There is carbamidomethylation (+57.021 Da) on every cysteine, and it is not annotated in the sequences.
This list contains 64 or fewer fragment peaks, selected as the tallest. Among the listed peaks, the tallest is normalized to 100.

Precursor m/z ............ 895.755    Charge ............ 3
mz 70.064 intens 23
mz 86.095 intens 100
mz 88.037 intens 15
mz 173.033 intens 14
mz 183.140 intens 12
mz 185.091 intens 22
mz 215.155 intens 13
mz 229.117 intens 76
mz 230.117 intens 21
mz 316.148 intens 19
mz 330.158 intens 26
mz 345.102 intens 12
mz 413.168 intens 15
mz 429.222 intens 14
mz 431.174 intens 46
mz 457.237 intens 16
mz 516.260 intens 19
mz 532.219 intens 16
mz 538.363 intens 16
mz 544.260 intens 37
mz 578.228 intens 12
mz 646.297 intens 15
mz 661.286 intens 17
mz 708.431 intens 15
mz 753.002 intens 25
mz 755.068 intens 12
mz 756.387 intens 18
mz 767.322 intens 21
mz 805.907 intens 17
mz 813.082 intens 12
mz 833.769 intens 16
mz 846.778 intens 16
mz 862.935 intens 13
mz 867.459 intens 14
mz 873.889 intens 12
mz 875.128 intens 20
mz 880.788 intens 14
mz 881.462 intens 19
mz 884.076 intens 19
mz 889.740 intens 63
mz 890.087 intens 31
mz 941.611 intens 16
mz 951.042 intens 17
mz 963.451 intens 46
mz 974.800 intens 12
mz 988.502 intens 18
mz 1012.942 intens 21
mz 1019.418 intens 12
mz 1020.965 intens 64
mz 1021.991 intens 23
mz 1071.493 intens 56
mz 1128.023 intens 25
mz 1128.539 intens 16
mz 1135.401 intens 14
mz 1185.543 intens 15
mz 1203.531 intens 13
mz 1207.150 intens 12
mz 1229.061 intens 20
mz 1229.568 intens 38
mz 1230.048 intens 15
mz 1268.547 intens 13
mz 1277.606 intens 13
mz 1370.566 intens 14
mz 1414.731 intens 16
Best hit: LDSDLTDSDLFFLLAHDSDEFNR, probable
Share of listed intensity explained: 46% | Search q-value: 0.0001 | Source protein: Aminopeptidase N (L484_024255, W9QHB9) | Measured neutral mass: 2684.243 Da
Labelled peaks:
m/z 86.095: imm. L/I
m/z 229.117: b2
m/z 1020.965: y17²⁺
m/z 889.740: parent-H2O³⁺
m/z 1071.493: y18²⁺
m/z 963.451: y16²⁺
m/z 431.174: b4
m/z 1229.568: y21²⁺ isotope
m/z 544.260: b5
m/z 1128.023: y19²⁺
m/z 767.322: y6
m/z 1229.061: y21²⁺
m/z 316.148: b3
m/z 413.168: b4-H2O
m/z 1185.543: y20²⁺
m/z 1203.531: y10
m/z 1019.418: y8

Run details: Taxonomy: Morus alba. Experimental condition: material: suspension culture cells; extract: total protein, phenol extraction, tryptic digest. Cleavage enzyme: trypsin. Run on 6550 iFunnel Q-TOF LC/MS, fragmented with CID.